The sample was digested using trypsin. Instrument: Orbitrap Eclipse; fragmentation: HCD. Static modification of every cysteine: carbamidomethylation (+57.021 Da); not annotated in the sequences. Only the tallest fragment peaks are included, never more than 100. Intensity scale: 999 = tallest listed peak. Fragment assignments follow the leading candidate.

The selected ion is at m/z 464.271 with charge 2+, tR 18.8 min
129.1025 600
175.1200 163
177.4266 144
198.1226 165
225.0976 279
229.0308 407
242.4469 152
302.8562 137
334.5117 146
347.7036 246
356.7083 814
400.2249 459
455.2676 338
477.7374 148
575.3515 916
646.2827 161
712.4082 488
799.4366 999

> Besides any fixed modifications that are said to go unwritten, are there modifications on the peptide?
No, nothing to report.

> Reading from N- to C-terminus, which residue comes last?
Arginine, i.e. R.

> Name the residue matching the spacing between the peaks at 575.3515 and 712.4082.
Here the gap is 137.0567, a match for histidine (H) with its residue mass of 137.0589.

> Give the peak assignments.
175.12: y1, 575.35: y5, 712.41: y6, 356.71: y6++, 799.44: y7, 400.22: y7++, 347.70: y6-H2O++, 198.12: b2-H2O, 455.27: precursor-H2O++, 225.10: int SH

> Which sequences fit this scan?
1) KSHSLSIR | 98%

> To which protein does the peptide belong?
WD repeat-containing protein 37 (WDR37, Q9Y2I8), residues 19 to 26.

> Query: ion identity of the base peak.
m/z 799.4366 is y7: the last 7 residues (SHSLSIR), charge 1+.